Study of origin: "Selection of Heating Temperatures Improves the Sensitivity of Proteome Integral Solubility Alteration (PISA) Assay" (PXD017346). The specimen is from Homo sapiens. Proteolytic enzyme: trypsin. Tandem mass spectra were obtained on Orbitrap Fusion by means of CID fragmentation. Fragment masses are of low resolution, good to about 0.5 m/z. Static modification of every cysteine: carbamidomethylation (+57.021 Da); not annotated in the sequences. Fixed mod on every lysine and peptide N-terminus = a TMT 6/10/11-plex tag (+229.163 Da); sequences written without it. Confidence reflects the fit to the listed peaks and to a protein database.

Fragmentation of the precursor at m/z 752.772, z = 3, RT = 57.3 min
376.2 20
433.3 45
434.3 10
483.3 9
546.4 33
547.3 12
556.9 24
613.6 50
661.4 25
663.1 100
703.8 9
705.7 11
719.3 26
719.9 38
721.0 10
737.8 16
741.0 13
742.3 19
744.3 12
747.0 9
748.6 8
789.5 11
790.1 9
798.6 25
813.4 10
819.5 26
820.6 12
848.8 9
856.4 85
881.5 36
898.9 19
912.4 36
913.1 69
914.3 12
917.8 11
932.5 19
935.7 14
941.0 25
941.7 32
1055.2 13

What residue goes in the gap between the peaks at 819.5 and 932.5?
Subtraction gives 113.0, which matches the residue mass of leucine or isoleucine (L/I) (113.1).

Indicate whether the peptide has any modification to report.
No modifications to list.

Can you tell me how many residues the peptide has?
Number of residues: 17.

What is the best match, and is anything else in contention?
{"EAVLDAHFLVLASDLGK": 0.99}

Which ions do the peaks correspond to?
376.2 (y1), 433.3 (y2), 434.3 (y2 13C), 483.3 (b7^2), 546.4 (y3), 547.3 (y3 13C), 556.9 (b8^2), 613.6 (b9^2), 661.4 (y4), 663.1 (b10^2), 719.3 (b11^2), 747.0 (prec-H2O^3), 748.6 (y5), 789.5 (b13-H2O^2), 798.6 (b13^2), 819.5 (y6), 820.6 (y6 13C), 856.4 (b14^2), 912.4 (b15^2), 932.5 (y7)

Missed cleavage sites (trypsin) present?
Zero.